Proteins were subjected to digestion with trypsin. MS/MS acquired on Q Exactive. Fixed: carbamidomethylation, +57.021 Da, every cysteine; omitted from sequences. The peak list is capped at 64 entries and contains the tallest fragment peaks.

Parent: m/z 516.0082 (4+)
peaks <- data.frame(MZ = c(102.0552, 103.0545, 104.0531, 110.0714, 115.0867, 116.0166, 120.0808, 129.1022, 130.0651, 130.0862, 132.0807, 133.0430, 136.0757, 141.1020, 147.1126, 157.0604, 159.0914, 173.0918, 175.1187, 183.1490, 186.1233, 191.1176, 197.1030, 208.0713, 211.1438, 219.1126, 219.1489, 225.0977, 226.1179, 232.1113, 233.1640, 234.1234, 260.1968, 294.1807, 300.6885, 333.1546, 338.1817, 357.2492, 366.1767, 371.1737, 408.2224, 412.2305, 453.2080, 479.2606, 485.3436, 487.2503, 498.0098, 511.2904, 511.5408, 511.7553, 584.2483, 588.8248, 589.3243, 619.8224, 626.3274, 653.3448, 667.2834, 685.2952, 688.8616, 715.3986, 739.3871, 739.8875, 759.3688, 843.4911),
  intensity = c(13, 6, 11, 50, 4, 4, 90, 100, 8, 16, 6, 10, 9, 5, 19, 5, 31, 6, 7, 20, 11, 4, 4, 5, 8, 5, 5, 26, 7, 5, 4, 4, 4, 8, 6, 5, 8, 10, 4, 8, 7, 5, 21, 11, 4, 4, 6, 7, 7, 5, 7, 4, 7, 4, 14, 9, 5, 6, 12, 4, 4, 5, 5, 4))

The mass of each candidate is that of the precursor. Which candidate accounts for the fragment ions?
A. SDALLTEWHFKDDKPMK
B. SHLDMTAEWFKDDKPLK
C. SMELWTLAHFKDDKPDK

B fits best. Matches (b and y ions) = 1 for A, 16 for B and 1 for C.

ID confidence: secure
Peak identities:
147.1126  y1
260.1968  y2
357.2492  y3
485.3436  y4
300.6885  y5 2+
715.3986  y6
843.4911  y7
588.8248  y9 2+
653.3448  y10 2+
688.8616  y11 2+
739.3871  y12 2+
225.0977  b2
338.1817  b3
453.2080  b4
584.2483  b5
685.2952  b6
129.1022  y1-H2O
130.0862  y1-NH3
667.2834  b6-H2O
197.1030  a2
511.7553  precursor-NH3 4+
173.0918  int. TA
183.1490  int. PL-CO
211.1438  int. PL
366.1767  int. HLD
487.2503  int. KDDK
102.0552  Imm-E
104.0531  Imm-M
110.0714  Imm-H
120.0808  Imm-F
159.0914  Imm-W
739.8875  y12 2+ isotope